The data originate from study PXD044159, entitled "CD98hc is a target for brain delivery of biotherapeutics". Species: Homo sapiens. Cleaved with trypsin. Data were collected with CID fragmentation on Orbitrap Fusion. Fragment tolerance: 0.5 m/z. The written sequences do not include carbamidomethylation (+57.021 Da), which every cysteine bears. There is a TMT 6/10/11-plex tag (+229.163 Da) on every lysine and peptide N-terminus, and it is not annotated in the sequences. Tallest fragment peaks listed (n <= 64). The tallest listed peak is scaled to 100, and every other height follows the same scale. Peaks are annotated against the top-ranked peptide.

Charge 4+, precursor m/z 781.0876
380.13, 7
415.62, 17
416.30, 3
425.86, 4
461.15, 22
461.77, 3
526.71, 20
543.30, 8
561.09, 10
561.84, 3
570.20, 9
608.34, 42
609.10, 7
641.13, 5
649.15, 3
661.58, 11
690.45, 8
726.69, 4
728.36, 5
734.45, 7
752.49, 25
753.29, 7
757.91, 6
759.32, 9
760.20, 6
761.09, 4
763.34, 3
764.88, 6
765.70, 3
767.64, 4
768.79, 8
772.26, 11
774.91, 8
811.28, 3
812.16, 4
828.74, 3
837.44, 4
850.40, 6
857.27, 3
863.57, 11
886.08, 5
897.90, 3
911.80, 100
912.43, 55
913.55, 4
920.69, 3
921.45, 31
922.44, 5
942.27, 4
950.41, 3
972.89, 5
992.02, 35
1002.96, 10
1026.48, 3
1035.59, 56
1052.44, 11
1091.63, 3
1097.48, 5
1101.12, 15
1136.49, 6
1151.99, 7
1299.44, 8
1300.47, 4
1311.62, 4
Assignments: y15++ 911.80, y17++ or b16++ 1035.59, y15+++ or y5-H2O 608.34, y16++ 992.02, b6 921.45, b6++ 461.15, y8++ or b7++ 526.71, y18++ 1101.12, y8 or b7 1052.44, y14++ 863.57, y14-H2O+++ or b8++ 570.20, b4 690.45, b3 543.30, y19++ 1136.49, b5 850.40, b6 M+1 922.44, y10-H2O 1311.62
Suggested sequence: TPDFCAMSCPPSLVYNHCEHGCPR [90%]
Elemental formula: C128[13C]4H198N37[15N]O40S5
Theoretical neutral mass: 3120.3336 Da
Error: -3.9 ppm
Explained intensity: 54%
Backbone bonds with an ion: 7 of 23
Protein: von Willebrand factor (VWF, P04275)
Residues: 2195-2218
Species: Homo sapiens
Order not shown by the fragments: T1-D3, M7-S8, P11-R24